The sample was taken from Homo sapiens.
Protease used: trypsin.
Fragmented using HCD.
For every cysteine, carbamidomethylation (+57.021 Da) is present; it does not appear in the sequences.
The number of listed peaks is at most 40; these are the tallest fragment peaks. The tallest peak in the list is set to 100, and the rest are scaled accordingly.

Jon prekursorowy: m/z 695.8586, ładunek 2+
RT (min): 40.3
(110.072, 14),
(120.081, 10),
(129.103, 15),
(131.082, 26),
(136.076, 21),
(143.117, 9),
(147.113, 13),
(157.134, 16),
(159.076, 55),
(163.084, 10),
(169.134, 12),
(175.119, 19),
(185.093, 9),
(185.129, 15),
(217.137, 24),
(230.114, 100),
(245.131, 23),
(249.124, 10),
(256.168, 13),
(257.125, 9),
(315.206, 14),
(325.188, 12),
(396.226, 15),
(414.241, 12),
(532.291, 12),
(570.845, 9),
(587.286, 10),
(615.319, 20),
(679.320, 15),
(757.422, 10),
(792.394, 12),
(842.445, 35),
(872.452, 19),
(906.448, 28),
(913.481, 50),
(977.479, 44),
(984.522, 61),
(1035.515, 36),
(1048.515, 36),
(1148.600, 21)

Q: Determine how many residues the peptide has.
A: Residues: 14.

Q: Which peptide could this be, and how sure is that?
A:
  SAALAANLM(ox)NSGVR (very high, 99%)

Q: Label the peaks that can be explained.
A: 175.119 y1 | 532.291 y5 | 679.320 y6 | 792.394 y7 | 906.448 y8 | 977.479 y9 | 1048.515 y10 | 159.076 b2 | 230.114 b3 | 414.241 b5 | 615.319 y6-CH4SO | 842.445 y8-CH4SO | 913.481 y9-CH4SO | 984.522 y10-CH4SO | 325.188 b4-H2O | 396.226 b5-H2O | 131.082 a2 | 157.134 internal AL-CO | 185.129 internal AL | 256.168 internal AAL | 257.125 internal AAN

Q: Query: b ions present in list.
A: b2, b3 and b5.